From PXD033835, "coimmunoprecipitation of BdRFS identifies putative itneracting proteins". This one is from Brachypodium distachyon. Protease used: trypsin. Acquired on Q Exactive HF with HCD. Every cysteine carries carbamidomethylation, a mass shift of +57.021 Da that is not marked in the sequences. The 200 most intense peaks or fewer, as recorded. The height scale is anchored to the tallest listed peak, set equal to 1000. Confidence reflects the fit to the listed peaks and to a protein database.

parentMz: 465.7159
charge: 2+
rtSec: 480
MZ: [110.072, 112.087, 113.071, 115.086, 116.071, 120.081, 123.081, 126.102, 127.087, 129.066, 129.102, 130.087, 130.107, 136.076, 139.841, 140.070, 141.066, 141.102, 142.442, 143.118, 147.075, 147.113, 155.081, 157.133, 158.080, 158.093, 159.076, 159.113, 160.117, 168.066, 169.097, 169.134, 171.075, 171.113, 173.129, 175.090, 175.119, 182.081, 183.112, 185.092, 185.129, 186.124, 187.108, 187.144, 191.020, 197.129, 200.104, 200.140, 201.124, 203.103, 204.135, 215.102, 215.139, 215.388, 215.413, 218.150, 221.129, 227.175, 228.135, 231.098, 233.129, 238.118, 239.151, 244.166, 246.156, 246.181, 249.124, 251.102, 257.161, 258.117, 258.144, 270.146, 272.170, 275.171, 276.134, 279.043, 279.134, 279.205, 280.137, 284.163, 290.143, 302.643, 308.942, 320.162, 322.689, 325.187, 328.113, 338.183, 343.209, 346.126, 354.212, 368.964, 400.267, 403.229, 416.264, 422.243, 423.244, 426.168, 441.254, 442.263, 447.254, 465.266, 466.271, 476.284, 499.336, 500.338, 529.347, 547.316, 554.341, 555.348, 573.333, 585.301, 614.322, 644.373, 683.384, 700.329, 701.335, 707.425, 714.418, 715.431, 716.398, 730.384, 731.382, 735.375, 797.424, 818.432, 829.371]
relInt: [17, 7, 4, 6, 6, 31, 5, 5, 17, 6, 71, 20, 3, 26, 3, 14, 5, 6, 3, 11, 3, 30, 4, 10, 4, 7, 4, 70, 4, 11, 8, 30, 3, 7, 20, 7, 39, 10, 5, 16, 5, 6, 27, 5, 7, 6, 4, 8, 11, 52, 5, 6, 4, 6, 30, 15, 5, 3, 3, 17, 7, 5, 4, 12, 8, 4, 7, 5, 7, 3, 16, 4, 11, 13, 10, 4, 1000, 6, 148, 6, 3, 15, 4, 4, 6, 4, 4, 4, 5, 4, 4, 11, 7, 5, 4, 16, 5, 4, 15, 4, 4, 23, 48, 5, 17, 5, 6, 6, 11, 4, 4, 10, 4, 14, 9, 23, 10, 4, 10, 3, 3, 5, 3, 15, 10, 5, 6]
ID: TEDYFQK - 0.90
Elemental formula: C42H59N9O15 | Calculated mass: 929.4131 Da | Mass error: +4.5 ppm | Species: Brachypodium distachyon | Order not fixed by the main ion series: none
Ions assigned: 147.113 is y_1, 275.171 is y_2, 422.243 is y_3, 585.301 is y_4, 700.329 is y_5, 829.371 is y_6, 231.098 is b_2, 346.126 is b_3, 129.102 is y_1-18, 130.087 is y_1-17, 257.161 is y_2-18, 258.144 is y_2-17, 328.113 is b_3-18, 203.103 is a_2, 120.081 is imm. F, 136.076 is imm. Y, 130.107 is y_1-18 13C, 423.244 is y_3 13C, 701.335 is y_5 13C
Probable co-eluting peptide: RVNALENVVKPR (3+), giving 175.119 is y_1, 272.170 is y_2, 400.267 is y_3, 441.254 is b_4, 499.336 is y_4, 554.341 is b_5, 683.384 is b_6, 797.424 is b_7